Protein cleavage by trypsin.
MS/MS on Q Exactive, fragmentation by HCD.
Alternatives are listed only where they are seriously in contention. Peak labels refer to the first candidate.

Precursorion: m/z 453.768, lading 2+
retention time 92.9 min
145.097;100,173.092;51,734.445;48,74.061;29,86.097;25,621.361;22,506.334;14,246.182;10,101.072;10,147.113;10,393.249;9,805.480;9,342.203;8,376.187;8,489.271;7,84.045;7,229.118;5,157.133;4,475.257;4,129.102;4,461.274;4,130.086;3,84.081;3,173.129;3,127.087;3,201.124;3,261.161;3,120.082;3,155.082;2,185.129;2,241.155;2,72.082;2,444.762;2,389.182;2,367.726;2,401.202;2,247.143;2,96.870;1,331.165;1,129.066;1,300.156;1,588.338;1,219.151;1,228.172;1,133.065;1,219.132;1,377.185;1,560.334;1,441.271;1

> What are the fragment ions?
immonium V 72.082; a1 74.061; immonium K-NH3 84.081; immonium L/I 86.097; immonium F 120.082; y1-H2O 129.102; y1-NH3 130.086; a2 145.097; y1 147.113; b2-H2O 155.082; internal AL-CO 157.133; b2 173.092; internal AL 185.129; internal LD-CO 201.124; internal FV-CO 219.151; y2-H2O 228.172; internal LD 229.118; y2 246.182; internal FV 247.143; internal LF 261.161; internal ALD 300.156; internal LDL 342.203; y6²⁺ 367.726; internal DLF 376.187; y3 393.249; b4 401.202; precursor-H2O²⁺ 444.762; internal DLFV 475.257; internal LDLF 489.271; y4 506.334; y5 621.361; y6 734.445; y7 805.480

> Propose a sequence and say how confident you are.
TALDLFVK
Estimated confidence: 0.99
Not ruled out: n/a

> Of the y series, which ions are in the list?
y1, y2, y3, y4, y5, y6 and y7.

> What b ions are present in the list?
b2 and b4.

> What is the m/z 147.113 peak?
m/z 147.113: y1, the last residue (K), charge 1+.